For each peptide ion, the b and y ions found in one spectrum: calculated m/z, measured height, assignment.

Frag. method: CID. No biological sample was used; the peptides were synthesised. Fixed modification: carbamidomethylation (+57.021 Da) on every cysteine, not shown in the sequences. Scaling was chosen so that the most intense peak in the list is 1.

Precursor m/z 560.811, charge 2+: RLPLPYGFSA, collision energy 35
944.535,0.340 [b8]
851.430,0.060 [y8]
797.467,0.050 [b7]
754.377,0.010 [y7]
740.445,0.110 [b6]
641.293,0.440 [y6]
544.240,0.020 [y5]
516.287,1.000 [b9^2+]
480.329,0.480 [b4]
472.771,0.370 [b8^2+]
399.237,0.010 [b7^2+]
381.177,0.030 [y4]
324.155,0.020 [y3]
270.192,0.060 [b2]
177.087,0.060 [y2]

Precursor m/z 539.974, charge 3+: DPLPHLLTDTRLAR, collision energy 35
703.417,0.080 [y12^2+]
686.883,0.040 [b12^2+]
646.875,0.680 [y11^2+]
616.389,0.010 [y5]
598.349,0.050 [y10^2+]
529.819,0.030 [y9^2+]
501.766,1.000 [b9^2+]
473.277,0.020 [y8^2+]
326.171,0.060 [b3]
308.698,0.040 [y5^2+]
213.087,0.020 [b2]

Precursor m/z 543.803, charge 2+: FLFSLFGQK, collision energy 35
940.493,0.030 [b8]
939.530,0.020 [y8]
826.446,1.000 [y7]
755.413,0.040 [b6]
679.377,0.260 [y6]
608.344,0.040 [b5]
592.345,0.060 [y5]
495.260,0.030 [b4]
479.261,0.140 [y4]
413.727,0.140 [y7^2+]
408.228,0.070 [b3]
332.193,0.060 [y3]
261.160,0.290 [b2]

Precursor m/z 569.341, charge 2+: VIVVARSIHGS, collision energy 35
975.610,0.036 [b9]
925.521,0.473 [y9]
838.551,0.709 [b8]
826.453,0.400 [y8]
727.385,0.309 [y7]
725.467,0.036 [b7]
656.347,0.127 [y6]
638.435,0.055 [b6]
519.806,0.255 [y10^2+]
516.819,0.727 [b10^2+]
500.246,0.055 [y5]
488.309,1.000 [b9^2+]
482.334,0.164 [b5]
463.264,0.709 [y9^2+]
419.779,0.018 [b8^2+]
413.214,0.127 [y4]
411.297,0.055 [b4]
328.677,0.073 [y6^2+]
312.228,0.146 [b3]
300.130,0.200 [y3]
213.160,0.182 [b2]

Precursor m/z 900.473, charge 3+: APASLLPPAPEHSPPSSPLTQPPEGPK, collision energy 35
1268.663,0.030 [b13]
1266.161,0.010 [y25^2+]
1230.642,0.020 [y24^2+]
1187.126,0.020 [y23^2+]
1130.584,0.120 [y22^2+]
1074.042,1.000 [y21^2+]
1063.578,0.020 [y10]
1038.542,0.020 [b21^2+]
1025.516,0.030 [y20^2+]
941.471,0.030 [y18^2+]
818.477,0.010 [b9]
716.378,0.050 [y14^2+]
624.335,0.020 [y6]
553.334,0.090 [b6]
440.250,0.020 [b5]

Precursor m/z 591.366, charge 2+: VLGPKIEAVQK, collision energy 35
1035.620,0.230 [b10]
969.573,0.290 [y9]
912.551,0.090 [y8]
907.561,0.420 [b9]
815.499,0.040 [y7]
808.493,0.210 [b8]
737.456,0.160 [b7]
687.404,0.150 [y6]
608.413,0.050 [b6]
574.320,0.280 [y5]
541.832,0.400 [y10^2+]
518.313,0.020 [b10^2+]
495.329,0.030 [b5]
485.290,1.000 [y9^2+]
456.779,0.200 [y8^2+]
454.284,0.030 [b9^2+]
445.277,0.220 [y4]
408.253,0.040 [y7^2+]
404.750,0.020 [b8^2+]
374.240,0.040 [y3]
275.171,0.090 [y2]
270.181,0.030 [b3]
213.160,0.050 [b2]

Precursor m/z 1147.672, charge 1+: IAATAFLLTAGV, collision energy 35
1030.593,0.683 [b11]
973.572,1.000 [b10]
902.535,0.146 [b9]
801.487,0.342 [b8]
688.403,0.293 [b7]
575.319,0.049 [b6]

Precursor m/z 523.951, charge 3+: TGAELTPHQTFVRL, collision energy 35
997.558,0.030 [y8]
900.505,0.010 [y7]
807.400,0.010 [b8]
763.446,0.040 [y6]
734.899,0.410 [y13^2+]
706.388,1.000 [y12^2+]
670.341,0.500 [b7]
641.825,0.020 [b12^2+]
635.388,0.060 [y5]
606.348,0.450 [y10^2+]
573.288,0.060 [b6]
549.806,0.550 [y9^2+]
534.340,0.030 [y4]
499.283,0.520 [y8^2+]
472.240,0.170 [b5]
468.233,0.040 [b9^2+]
450.756,0.350 [y7^2+]
404.203,0.020 [b8^2+]
387.271,0.010 [y3]
359.156,0.120 [b4]
230.114,0.090 [b3]
159.076,0.070 [b2]

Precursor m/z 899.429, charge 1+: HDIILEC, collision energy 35
721.388,1.000 [b6]
647.343,0.050 [y5]
592.345,0.500 [b5]
534.259,0.020 [y4]
479.261,0.450 [b4]
421.175,0.030 [y3]
366.177,0.200 [b3]
308.091,0.020 [y2]
253.093,0.030 [b2]

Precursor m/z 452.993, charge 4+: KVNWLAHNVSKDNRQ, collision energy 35
960.486,0.020 [y8]
846.443,0.010 [y7]
791.398,0.020 [y13^2+]
747.374,0.060 [y6]
734.376,0.200 [y12^2+]
712.414,0.070 [b6]
696.873,0.020 [b12^2+]
660.342,0.030 [y5]
641.377,0.200 [b5]
639.359,0.040 [b11^2+]
584.794,0.910 [y10^2+]
575.312,0.070 [b10^2+]
560.957,1.000 [y14^3+]
554.966,0.360 [b14^3+]
549.276,0.330 [y9^2+]
532.247,0.250 [y4]
528.293,0.460 [b4]
502.932,0.010 [b13^3+]
489.920,0.050 [y12^3+]
482.262,0.090 [b8^2+]
480.746,0.350 [y8^2+]
464.918,0.100 [b12^3+]
427.893,0.070 [y11^3+]
426.575,0.020 [b11^3+]
425.240,0.060 [b7^2+]
423.725,0.090 [y7^2+]
417.220,0.370 [y3]
390.199,0.120 [y10^3+]
374.191,0.060 [y6^2+]
366.520,0.340 [y9^3+]
356.711,0.010 [b6^2+]
354.866,0.010 [b9^3+]
342.214,0.020 [b3]
330.675,0.030 [y5^2+]
321.843,0.020 [b8^3+]
321.192,0.020 [b5^2+]
303.178,0.010 [y2]
283.829,0.020 [b7^3+]
282.819,0.010 [y7^3+]
266.627,0.020 [y4^2+]
228.171,0.010 [b2]
209.114,0.020 [y3^2+]
147.076,0.010 [y1]

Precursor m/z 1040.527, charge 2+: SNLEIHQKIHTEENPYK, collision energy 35
1765.887,0.010 [y14]
1673.824,0.580 [b14]
1636.844,0.080 [y13]
1559.781,0.360 [b13]
1523.760,0.510 [y12]
1430.739,0.230 [b12]
1386.701,0.340 [y11]
1301.696,0.140 [b11]
1258.643,0.610 [y10]
1200.648,0.330 [b10]
1130.548,0.600 [y9]
1063.589,0.310 [b9]
1017.464,1.000 [y8]
997.010,0.040 [y16^2+]
967.474,0.800 [b16^2+]
950.505,0.400 [b8]
939.989,0.230 [y15^2+]
885.942,0.160 [b15^2+]
883.447,0.160 [y14^2+]
880.405,0.540 [y7]
837.416,0.300 [b14^2+]
822.410,0.570 [b7]
818.926,0.460 [y13^2+]
780.394,0.110 [b13^2+]
779.357,0.210 [y6]
762.384,0.410 [y12^2+]
715.873,0.020 [b12^2+]
694.352,0.360 [b6]
693.854,0.020 [y11^2+]
651.352,0.090 [b11^2+]
650.314,0.230 [y5]
600.828,0.010 [b10^2+]
557.293,0.060 [b5]
521.272,0.270 [y4]
444.209,0.110 [b4]
407.229,0.310 [y3]
315.166,0.030 [b3]
310.176,0.020 [y2]

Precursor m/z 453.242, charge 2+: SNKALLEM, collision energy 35
818.444,0.013 [y7]
756.425,1.000 [b7]
704.401,0.273 [y6]
627.382,0.701 [b6]
576.306,0.169 [y5]
514.298,0.493 [b5]
505.269,0.091 [y4]
409.726,0.026 [y7^2+]
401.214,0.091 [b4]
392.185,0.403 [y3]
378.716,0.221 [b7^2+]
352.704,0.026 [y6^2+]
330.177,0.104 [b3]
314.195,0.026 [b6^2+]
279.101,0.286 [y2]
202.082,0.143 [b2]
201.111,0.273 [b4^2+]
150.058,0.390 [y1]